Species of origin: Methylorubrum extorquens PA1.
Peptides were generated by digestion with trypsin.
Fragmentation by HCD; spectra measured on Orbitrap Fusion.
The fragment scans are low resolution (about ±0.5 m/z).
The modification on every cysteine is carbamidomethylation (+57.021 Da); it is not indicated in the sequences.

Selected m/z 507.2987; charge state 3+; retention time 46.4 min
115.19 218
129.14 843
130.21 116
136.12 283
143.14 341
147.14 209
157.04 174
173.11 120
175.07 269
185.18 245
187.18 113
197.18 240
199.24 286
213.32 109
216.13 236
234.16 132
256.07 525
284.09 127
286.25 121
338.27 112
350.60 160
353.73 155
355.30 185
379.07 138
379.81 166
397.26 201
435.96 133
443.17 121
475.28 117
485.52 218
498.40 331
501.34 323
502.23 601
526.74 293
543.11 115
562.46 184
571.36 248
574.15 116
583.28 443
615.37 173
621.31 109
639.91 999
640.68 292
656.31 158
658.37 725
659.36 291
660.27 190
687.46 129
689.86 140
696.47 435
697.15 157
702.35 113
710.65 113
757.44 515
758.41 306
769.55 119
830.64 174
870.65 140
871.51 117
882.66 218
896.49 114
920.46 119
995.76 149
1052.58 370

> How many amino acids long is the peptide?
13 residues long.

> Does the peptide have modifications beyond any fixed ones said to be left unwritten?
None to report.

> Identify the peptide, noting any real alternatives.
KLLIGVDRLDYSK - high, 99%

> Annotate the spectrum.
129.14,y1-H2O
136.12,imm(Y)
147.14,y1
199.24,y3²⁺
216.13,y2-H2O
234.16,y2
338.27,b3-NH3
355.30,b3
397.26,y3
498.40,y8²⁺
501.34,p-H2O³⁺
526.74,y9²⁺
562.46,b10²⁺
583.28,y10²⁺
639.91,y11²⁺
687.46,b12²⁺ or y12-H2O²⁺
696.47,y12²⁺
896.49,y7
1052.58,y9

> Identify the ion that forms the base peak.
m/z 639.91 represents y11²⁺, namely the last 11 residues (LIGVDRLDYSK), charge 2+.

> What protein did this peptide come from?
Trehalose-6-phosphate synthase (otsA, A0A1S1P7S5), residues 260 to 272.

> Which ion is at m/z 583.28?
m/z 583.28: y10²⁺, the last 10 residues (IGVDRLDYSK), charge 2+.

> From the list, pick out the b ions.
b3 and b10.